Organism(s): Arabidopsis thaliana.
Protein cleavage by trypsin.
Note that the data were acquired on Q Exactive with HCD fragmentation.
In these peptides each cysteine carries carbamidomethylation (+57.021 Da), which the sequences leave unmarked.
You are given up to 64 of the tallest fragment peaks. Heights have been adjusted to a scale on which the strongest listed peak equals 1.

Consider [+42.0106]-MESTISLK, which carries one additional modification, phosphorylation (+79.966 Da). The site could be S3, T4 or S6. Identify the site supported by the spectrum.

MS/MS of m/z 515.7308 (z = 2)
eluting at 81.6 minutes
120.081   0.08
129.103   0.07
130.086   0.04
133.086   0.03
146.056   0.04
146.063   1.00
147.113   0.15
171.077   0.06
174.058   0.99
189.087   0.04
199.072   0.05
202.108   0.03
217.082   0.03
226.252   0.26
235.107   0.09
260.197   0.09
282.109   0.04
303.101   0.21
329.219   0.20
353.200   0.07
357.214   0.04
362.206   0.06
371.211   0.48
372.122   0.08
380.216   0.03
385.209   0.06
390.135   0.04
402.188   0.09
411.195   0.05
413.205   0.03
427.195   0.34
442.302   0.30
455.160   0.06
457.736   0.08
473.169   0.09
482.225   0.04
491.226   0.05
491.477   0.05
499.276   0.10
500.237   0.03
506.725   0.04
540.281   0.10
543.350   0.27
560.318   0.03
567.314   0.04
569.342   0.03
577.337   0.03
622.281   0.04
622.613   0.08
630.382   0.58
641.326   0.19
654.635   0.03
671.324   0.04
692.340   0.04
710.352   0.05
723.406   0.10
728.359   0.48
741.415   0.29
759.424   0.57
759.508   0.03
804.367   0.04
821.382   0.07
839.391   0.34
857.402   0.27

It is S6, and not T4, that fits y3 at 427.195 and y4 at 540.281. Take y3 at 427.195, y4 at 540.281 and y5 at 641.326: this evidence fits S6 and not S3. Site: S6. Peptide: [+42.0106]-MESTIS[+79.9663]LK.

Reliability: very high
Interpreted peaks:
a1: 146.063
b1: 174.058
y6-H3PO4: 630.382
y7-H3PO4: 759.424
y6: 728.359
y3: 427.195
y7-H2O: 839.391
y4-H3PO4: 442.302
y7: 857.402
y5-H3PO4: 543.350
b2: 303.101
y3-H3PO4: 329.219
y5: 641.326
y1: 147.113
y4: 540.281
b4-H2O: 473.169
y2: 260.197
b3-H2O: 372.122
y1-H2O: 129.103
int. ST-H2O: 171.077
int. ES-H2O: 199.072
y6-H2O: 710.352
y1-NH3: 130.086
prec-H2O^2: 506.725
b3: 390.135
int. ST: 189.087
y7-H3PO4^2: 380.216
int. ES: 217.082